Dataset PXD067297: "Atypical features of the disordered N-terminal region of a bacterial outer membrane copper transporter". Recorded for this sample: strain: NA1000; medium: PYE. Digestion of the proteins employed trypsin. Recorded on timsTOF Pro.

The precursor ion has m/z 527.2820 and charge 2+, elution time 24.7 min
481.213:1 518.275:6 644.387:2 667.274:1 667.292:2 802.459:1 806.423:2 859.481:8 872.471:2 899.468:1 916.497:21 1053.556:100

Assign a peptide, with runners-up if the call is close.
HGGGTAWIVR
Estimated confidence: 99%

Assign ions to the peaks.
481.213 b6; 518.275 precursor-18^2; 644.387 y5; 667.292 b7; 802.459 y7; 859.481 y8; 899.468 y9-17; 916.497 y9; 1053.556 precursor

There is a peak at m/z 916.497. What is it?
The peak at m/z 916.497 is y9: the last 9 residues (GGGTAWIVR), charge 1+.